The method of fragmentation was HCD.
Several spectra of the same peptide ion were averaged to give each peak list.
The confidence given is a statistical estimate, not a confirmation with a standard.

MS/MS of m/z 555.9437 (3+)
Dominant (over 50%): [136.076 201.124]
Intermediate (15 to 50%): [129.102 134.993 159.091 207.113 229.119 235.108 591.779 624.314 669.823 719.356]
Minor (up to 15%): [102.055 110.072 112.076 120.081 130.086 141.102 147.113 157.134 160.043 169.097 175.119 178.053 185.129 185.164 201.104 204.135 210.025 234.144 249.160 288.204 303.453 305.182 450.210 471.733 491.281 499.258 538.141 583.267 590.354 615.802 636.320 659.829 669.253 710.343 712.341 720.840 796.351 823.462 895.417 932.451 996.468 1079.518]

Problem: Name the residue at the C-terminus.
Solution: Lysine [K].

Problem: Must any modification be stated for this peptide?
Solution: Yes. Mods: carbamidomethylation on C9.

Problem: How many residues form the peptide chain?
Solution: Residues: 15.

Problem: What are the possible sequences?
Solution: DIVGVWTVC(cam)HGHTGK
How sure: 0.99

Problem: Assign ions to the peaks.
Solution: 110.072: imm(H), 129.102: y1-H2O, 130.086: y1-NH3, 147.113: y1, 159.091: imm(W), 201.124: a2, 204.135: y2, 229.119: b2, 305.182: y3, 499.258: y5, 583.267: y10-NH3++, 591.779: y10++, 636.320: y6, 669.823: y12++, 710.343: y13-H2O++, 719.356: y13++, 796.351: y7, 895.417: y8, 996.468: y9

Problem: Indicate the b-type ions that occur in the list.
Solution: b2.